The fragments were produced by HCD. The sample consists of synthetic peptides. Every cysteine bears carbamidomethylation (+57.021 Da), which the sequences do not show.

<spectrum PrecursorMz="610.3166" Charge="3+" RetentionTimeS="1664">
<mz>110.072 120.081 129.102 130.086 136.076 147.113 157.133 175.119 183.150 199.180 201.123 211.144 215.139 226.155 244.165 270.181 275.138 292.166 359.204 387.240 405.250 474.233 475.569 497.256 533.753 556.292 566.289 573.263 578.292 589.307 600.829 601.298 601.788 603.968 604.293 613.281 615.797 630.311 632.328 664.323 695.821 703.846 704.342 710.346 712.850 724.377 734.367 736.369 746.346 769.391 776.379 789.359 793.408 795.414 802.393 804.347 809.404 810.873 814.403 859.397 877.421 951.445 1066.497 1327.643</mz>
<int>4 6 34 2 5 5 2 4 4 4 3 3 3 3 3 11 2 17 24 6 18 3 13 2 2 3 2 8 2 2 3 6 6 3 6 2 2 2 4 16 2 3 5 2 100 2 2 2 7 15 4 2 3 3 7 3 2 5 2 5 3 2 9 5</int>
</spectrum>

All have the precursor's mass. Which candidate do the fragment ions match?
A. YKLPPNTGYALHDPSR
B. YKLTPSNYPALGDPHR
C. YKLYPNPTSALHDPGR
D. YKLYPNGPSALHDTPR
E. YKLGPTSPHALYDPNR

A.

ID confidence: 99%
Peak annotations:
H immonium	110.072
Y immonium	136.076
y1	175.119
LP-CO internal	183.150
LP internal	211.144
b2-NH3	275.138
b2	292.166
y3	359.204
b3-H2O	387.240
b3	405.250
y4	474.233
y13^3+	475.569
b11-H2O^2+	600.829
y11^2+	615.797
y12^2+	664.323
y13-H2O^2+	703.846
y13-NH3^2+	704.342
y13^2+	712.850
y6	724.377
y14^2+	769.391
y7	795.414
y12	1327.643